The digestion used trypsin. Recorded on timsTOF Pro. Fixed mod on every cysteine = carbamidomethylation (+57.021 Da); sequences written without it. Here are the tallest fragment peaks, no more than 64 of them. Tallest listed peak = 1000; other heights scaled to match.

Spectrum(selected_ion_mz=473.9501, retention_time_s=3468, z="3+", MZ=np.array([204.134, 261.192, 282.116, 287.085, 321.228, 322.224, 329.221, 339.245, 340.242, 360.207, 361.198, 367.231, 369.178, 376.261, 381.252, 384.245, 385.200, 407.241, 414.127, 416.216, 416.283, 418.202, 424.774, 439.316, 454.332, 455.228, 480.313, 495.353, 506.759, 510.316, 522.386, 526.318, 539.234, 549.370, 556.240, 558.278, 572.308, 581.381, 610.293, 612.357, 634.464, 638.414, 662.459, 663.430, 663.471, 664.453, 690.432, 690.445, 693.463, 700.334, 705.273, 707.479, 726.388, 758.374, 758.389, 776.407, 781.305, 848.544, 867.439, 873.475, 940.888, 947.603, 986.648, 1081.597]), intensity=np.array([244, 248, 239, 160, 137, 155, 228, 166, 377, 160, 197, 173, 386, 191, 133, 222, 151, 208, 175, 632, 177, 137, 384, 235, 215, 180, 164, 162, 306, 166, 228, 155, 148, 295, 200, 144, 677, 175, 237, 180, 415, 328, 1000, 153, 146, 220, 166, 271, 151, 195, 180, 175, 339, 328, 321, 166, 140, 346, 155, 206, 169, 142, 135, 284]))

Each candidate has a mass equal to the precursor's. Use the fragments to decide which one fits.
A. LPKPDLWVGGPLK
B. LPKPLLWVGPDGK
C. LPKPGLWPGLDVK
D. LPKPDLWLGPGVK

Option B, LPKPLLWVGPDGK. Matched b and y ion counts: 2 for A, 11 for B, 2 for C and 2 for D.

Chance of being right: 99%
Assignments:
- y2, 204.134
- y4, 416.216
- y6, 572.308
- y7, 758.389
- y10, 1081.597
- b3, 339.245
- b5, 549.370
- b6, 662.459
- b7, 848.544
- b7(2+), 424.774
- b8, 947.603
- y5-18, 455.228
- b3-18, 321.228
- a6, 634.464
- internal-VGPD, 369.178